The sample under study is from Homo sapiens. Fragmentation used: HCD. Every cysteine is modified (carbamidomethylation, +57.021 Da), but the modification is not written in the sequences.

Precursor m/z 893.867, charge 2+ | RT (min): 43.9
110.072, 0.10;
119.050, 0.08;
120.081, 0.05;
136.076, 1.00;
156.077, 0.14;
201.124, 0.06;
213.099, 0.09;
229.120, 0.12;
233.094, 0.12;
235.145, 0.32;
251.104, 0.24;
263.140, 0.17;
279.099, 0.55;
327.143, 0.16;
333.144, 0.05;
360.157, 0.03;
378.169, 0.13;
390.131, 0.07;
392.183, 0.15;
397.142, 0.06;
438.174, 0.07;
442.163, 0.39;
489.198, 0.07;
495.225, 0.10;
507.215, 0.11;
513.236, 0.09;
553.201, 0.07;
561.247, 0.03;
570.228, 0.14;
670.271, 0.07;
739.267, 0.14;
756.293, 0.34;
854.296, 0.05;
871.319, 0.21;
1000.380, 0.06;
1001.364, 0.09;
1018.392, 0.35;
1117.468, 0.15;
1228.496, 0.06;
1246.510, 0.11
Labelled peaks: 156.077 -> y1 +H; 213.099 -> y2 +G; 327.143 -> y3 +N; 570.228 -> y5 +NE; 756.293 -> y7 +GE; 871.319 -> y8 +D; 1018.392 -> y9 +F; 1117.468 -> y10 +V; 1246.510 -> y11 +E; 279.099 -> b2 +YD; 442.163 -> b3 +Y; 670.271 -> b5 +VE; 438.174 -> y4-H2O; 553.201 -> y5-NH3; 739.267 -> y7-NH3; 854.296 -> y8-NH3; 1000.380 -> y9-H2O; 1001.364 -> y9-NH3; 1228.496 -> y11-H2O; 251.104 -> a2; 201.124 -> VE-CO internal; 229.120 -> VE internal; 235.145 -> YV-CO internal; 263.140 -> YV internal; 378.169 -> DYV internal; 392.183 -> YVE internal; 110.072 -> imm. H; 120.081 -> imm. F; 136.076 -> imm. Y
First choice: YDYVEVFDGENENGH
Confidence: near certain
Modifications: none
Calculated mass: 1785.7118 Da
Intensity explained: 87%
Cleavages seen: 11 of 14
Protein match: Neuropilin-1 (NRP1, O14786)
Location: 84-98
Precursor neutral mass: 1785.719 Da
Stretches of unproven order: Y1-D2, G9-E10, N11-E12